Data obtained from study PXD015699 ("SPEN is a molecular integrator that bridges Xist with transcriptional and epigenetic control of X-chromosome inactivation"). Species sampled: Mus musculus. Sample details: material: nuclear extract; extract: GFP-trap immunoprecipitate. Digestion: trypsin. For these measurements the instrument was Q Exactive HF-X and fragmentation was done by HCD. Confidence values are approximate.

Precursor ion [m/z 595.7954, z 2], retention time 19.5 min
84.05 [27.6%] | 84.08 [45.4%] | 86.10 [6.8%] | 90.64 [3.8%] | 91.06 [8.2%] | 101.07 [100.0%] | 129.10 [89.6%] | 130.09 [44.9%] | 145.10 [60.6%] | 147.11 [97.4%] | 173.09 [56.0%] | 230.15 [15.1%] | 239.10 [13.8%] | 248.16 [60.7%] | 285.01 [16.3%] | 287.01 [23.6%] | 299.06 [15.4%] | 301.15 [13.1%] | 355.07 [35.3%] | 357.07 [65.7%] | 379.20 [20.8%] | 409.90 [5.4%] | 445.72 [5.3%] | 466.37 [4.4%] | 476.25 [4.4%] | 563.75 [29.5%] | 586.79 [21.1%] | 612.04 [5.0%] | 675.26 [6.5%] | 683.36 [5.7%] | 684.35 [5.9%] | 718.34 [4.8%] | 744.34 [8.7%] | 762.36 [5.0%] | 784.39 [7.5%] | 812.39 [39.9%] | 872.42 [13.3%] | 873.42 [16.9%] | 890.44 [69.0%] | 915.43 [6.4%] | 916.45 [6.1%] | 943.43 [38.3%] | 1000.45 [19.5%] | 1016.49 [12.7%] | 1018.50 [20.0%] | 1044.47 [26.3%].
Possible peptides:
1. TAQPREEMTK: near certain, 99%
PTMs: none
Formula: C48H83N15O18S
Precursor error: +0.1 ppm
Cleavages seen: 6 of 9
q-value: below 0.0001
Neutral mass: 1189.576 Da
Order not shown by the fragments: T1-A2, P4-E6
Assigned peaks: y1 (147.11), y2 (248.16), y3 (379.20), y7 (890.44), y7++ (445.72), y8 (1018.50), b2 (173.09), b3 (301.15), b6 (683.36), b7 (812.39), b8 (943.43), b9 (1044.47), y1-H2O (129.10), y1-NH3 (130.09), y2-H2O (230.15), y7-H2O (872.42), y7-NH3 (873.42), a2 (145.10), a7 (784.39), a8 (915.43), a9 (1016.49), p-H2O++ (586.79), internal PREEMT (744.34), imm. E-H2O (84.05), imm. K-NH3 (84.08), imm. Q (101.07)